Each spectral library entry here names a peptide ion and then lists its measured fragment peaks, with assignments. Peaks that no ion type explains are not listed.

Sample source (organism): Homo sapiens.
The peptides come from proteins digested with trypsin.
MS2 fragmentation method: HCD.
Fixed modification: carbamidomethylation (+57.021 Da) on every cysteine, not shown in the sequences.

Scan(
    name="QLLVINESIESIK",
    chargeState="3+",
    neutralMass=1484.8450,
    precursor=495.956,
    ms2={101.071: (1476, "a1"), 102.055: (5300, "E immonium"), 129.102: (5954, "y1-18"), 130.086: (3204, "y1-17"), 147.113: (9469, "y1"), 214.155: (1807, "a2"), 224.139: (1619, "b2-18"), 242.150: (5932, "b2"), 260.196: (4915, "y2"), 312.154: (1189, "internal ESI-18"), 330.163: (1483, "internal ESI"), 337.223: (1158, "b3-18"), 338.206: (1179, "b3-17"), 347.228: (4394, "y3"), 355.234: (6721, "b3"), 436.291: (5502, "b4-18"), 437.281: (1447, "b4-17"), 454.303: (6810, "b4"), 458.258: (3187, "y4-18"), 476.270: (8238, "y4"), 589.352: (5101, "y5"), 676.389: (10000, "y6"), 805.421: (1666, "y7"), 919.459: (1307, "y8")}
)
Reliability: 0.99

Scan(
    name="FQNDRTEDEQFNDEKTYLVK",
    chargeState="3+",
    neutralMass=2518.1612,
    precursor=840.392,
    ms2={120.081: (10000, "F immonium"), 129.102: (7552, "y1-18"), 130.086: (5888, "y1-17"), 136.076: (2369, "Y immonium"), 147.113: (8190, "y1"), 246.181: (5039, "y2"), 259.108: (2365, "b2-17"), 265.119: (1755, "internal TY"), 276.134: (4523, "b2"), 359.265: (2262, "y3"), 378.201: (1732, "internal TYL"), 503.714: (1911, "b8^2"), 522.330: (2112, "y4"), 555.296: (1595, "y9^2"), 568.235: (1657, "b9^2"), 623.376: (3362, "y5"), 632.264: (2224, "b10^2"), 751.469: (1682, "y6"), 880.509: (2101, "y7"), 891.397: (1853, "b7"), 990.422: (1626, "b16-18^2"), 995.539: (3051, "y8"), 999.422: (1658, "b16^2"), 1006.421: (7620, "b8"), 1107.475: (1977, "a9"), 1109.584: (3737, "y9"), 1135.465: (7688, "b9"), 1256.648: (1849, "y10"), 1263.523: (6576, "b10"), 1410.593: (1710, "b11")}
)
Reliability: 0.99

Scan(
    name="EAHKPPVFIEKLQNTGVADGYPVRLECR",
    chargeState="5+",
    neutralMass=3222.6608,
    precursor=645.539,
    ms2={120.081: (1234, "F immonium"), 136.076: (2683, "Y immonium"), 173.092: (1074, "a2"), 175.119: (2101, "y1"), 226.155: (1371, "internal KP"), 228.134: (1577, "internal GVA"), 320.135: (1658, "b3-18"), 335.150: (2218, "y2"), 338.146: (1384, "b3"), 444.739: (1019, "b8-18^2"), 448.230: (1793, "b4-18"), 465.253: (1421, "y7^2"), 466.241: (1655, "b4"), 545.285: (1377, "b5-18"), 563.292: (1050, "b5"), 575.294: (9858, "y9^2"), 632.807: (2634, "y10^2"), 633.309: (3318, "y10^2 M+1"), 668.327: (10000, "y11^2"), 717.864: (884, "y12^2"), 718.369: (1204, "y12^2 M+1"), 746.371: (6719, "y13^2"), 755.388: (948, "internal PVRLEC"), 773.403: (1179, "y20^3"), 796.898: (1381, "y14^2"), 797.404: (1823, "y14^2 M+1"), 822.428: (1235, "y21^3"), 853.923: (1343, "y15^2"), 895.487: (1099, "b16^2"), 912.473: (1157, "y7-17"), 974.490: (2585, "y17^2"), 1001.557: (912, "b9-18")}
)
Reliability: 0.99

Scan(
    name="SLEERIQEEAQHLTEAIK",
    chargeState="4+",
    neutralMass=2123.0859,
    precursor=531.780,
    ms2={101.071: (367, "Q immonium"), 102.055: (462, "E immonium"), 110.072: (1482, "H immonium"), 129.102: (952, "y1-18"), 130.086: (1158, "y1-17"), 147.113: (1741, "y1"), 173.129: (10000, "a2"), 201.124: (1571, "b2"), 215.140: (233, "internal LT"), 260.197: (390, "y2"), 331.231: (309, "y3"), 406.238: (834, "y7^2"), 461.758: (184, "y8-17^2"), 505.786: (422, "y9^2"), 555.971: (184, "y14^3"), 556.305: (229, "y14^3 M+1"), 561.330: (648, "y5"), 570.309: (182, "y10^2"), 598.984: (1025, "y15^3"), 641.997: (5078, "y16^3"), 674.410: (872, "y6"), 679.694: (507, "y17^3"), 811.470: (767, "y7")}
)
Reliability: 0.99